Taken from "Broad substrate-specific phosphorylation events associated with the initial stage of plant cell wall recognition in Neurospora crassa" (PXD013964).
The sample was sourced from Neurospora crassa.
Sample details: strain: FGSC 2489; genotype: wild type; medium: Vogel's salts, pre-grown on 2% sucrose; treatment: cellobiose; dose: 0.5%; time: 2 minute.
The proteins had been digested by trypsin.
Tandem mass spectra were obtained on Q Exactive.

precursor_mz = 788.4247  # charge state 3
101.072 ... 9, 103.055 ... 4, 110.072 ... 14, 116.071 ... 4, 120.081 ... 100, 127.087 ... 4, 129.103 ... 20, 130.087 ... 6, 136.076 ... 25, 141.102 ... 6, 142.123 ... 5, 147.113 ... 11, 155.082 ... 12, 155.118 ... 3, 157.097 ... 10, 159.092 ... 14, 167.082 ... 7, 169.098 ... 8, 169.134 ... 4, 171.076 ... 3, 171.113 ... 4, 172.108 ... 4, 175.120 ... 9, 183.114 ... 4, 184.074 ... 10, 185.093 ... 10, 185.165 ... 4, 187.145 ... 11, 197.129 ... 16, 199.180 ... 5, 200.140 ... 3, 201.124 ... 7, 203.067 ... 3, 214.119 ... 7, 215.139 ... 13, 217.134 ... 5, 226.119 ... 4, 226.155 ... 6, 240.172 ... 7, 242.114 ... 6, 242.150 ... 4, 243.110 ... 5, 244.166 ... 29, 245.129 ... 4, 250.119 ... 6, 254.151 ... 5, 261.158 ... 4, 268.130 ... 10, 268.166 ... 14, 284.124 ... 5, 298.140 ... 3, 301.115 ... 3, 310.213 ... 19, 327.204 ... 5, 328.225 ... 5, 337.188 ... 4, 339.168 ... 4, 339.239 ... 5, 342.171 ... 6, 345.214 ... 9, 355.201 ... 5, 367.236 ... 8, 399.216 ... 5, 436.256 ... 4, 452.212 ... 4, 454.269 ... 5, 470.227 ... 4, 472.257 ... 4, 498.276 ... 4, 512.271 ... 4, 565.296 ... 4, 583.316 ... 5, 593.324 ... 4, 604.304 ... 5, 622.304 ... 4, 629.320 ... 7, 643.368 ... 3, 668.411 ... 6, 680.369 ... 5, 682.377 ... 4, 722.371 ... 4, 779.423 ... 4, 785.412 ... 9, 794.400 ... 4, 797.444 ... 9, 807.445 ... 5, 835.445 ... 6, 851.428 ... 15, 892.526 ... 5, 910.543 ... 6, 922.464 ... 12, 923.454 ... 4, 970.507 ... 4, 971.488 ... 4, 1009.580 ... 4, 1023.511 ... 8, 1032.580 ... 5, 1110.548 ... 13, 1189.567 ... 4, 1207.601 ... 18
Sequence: LTLLDSPGIVFPSTAGNSTFTPK, 99%
Mods: none; Chemical formula: C108H171N25O34; Calculated mass: 2362.2420 Da; Mass error: +4.3 ppm; Bonds covered: 16 of 22; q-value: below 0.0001; Measured neutral mass: 2362.252 Da; Order not shown by the fragments: L1-T2, L4-S6, P7-G8, I9-V10, T19-F20
Annotated peaks: immonium F 120.081 | int. PG-CO 127.087 | y1-H2O 129.103 | y1-NH3 130.087 | y1 147.113 | int. PG 155.082 | int. SP-CO 157.097 | int. SP-H2O 167.082 | int. GI 171.113 | int. SP 185.093 | a2 187.145 | b2-H2O 197.129 | int. DS 203.067 | b2 215.139 | int. FP-CO 217.134 | y2-H2O 226.155 | int. SPG 242.114 | int. AGN 243.110 | y2 244.166 | int. FP 245.129 | int. PGI 268.166 | b3-H2O 310.213 | y3-H2O 327.204 | b3 328.225 | y3 345.214 | int. SPGI 355.201 | int. PGIV 367.236 | y5 593.324 | y12++ 604.304 | b6 643.368 | y6 680.369 | b8-H2O 779.423 | y7 794.400 | b8 797.444 | y8 851.428 | b9-H2O 892.526 | y9 922.464 | b10 1009.580 | y10 1023.511 | y11 1110.548 | y12 1207.601